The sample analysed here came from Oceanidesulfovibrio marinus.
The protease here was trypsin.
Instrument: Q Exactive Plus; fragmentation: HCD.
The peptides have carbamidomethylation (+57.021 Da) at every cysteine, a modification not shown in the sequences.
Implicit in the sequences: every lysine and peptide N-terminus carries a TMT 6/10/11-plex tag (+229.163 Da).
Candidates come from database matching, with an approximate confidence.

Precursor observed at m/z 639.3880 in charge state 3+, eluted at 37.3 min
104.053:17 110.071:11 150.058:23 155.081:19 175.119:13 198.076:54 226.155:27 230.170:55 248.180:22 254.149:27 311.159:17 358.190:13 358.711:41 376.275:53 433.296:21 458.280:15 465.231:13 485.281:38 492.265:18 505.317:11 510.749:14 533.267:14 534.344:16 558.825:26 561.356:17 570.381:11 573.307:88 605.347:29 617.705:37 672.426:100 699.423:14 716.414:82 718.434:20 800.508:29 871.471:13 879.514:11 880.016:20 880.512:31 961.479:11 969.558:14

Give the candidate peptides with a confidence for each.
VEDWKPVVEK
Match confidence: 99%

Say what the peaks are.
376.275: y1 | 505.317: y2 | 800.508: y5 | 672.426: y7(2+) | 458.280: b2 | 573.307: b3 | 558.825: b5(2+) | 570.381: y6-18(2+) | 230.170: intact tag

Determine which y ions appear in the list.
y1, y2, y5 and y7.

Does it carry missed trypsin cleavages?
No missed sites.